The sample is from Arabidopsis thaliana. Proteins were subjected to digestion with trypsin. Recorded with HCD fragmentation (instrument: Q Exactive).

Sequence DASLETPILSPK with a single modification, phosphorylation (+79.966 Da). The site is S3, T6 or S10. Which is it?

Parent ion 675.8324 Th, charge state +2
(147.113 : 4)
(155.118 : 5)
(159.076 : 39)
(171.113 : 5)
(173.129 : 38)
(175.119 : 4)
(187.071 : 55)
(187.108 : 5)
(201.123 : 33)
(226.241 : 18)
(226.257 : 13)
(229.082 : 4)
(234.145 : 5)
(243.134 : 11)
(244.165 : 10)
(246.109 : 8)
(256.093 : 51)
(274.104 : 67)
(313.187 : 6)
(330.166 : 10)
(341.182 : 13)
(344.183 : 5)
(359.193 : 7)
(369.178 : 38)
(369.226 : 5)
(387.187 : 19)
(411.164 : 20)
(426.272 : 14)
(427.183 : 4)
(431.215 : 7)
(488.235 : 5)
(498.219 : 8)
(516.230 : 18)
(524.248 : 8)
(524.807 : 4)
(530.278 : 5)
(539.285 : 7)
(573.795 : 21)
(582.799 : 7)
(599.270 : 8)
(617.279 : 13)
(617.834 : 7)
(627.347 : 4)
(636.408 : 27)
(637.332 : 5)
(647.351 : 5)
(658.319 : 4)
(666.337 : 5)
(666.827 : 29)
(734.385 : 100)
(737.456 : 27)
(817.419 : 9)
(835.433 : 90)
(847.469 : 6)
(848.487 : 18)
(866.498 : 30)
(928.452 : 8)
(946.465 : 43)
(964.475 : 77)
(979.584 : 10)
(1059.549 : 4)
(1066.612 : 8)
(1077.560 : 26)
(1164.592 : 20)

The site is S10, that is, DASLETPILS[+79.9663]PK. Modification at S10 explains y3+ at 411.164, b6+ at 617.279 and y6+ at 734.385; modification at T6 does not. S10 accounts for y6+ at 734.385, y7+ at 835.433 and y8+ at 964.475, which S3 cannot do.

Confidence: 99%
Peak labels: y6+ at 734.385 | y7+ at 835.433 | y8+ at 964.475 | b3+ at 274.104 | b2+ at 187.071 | b3-H2O+ at 256.093 | y8-H2O+ at 946.465 | a2+ at 159.076 | internal SL-CO at 173.129 | b4-H2O+ at 369.178 | internal SL at 201.123 | y8-H3PO4+ at 866.498 | prec-H2O++ at 666.827 | y6-H3PO4+ at 636.408 | y7-H3PO4+ at 737.456 | y9+ at 1077.560 | y10-H2O++ at 573.795 | y3+ at 411.164 | y10+ at 1164.592 | b4+ at 387.187 | b5+ at 516.230 | y4-H3PO4+ at 426.272 | b6+ at 617.279 | internal LE at 243.134 | y2+ at 244.165 | y9-H3PO4+ at 979.584 | internal SLE at 330.166 | y7-H2O+ at 817.419 | a3+ at 246.109 | y4+ at 524.248 | b6-H2O+ at 599.270 | b5-H2O+ at 498.219 | y10-H3PO4+ at 1066.612 | y9++ at 539.285 | a4+ at 359.193 | internal SLET at 431.215 | y10++ at 582.799 | y3-H3PO4+ at 313.187 | y5+ at 637.332 | a5+ at 488.235 | internal LET at 344.183 | y9-H2O++ at 530.278 | y1+ at 147.113 | y9-H2O+ at 1059.549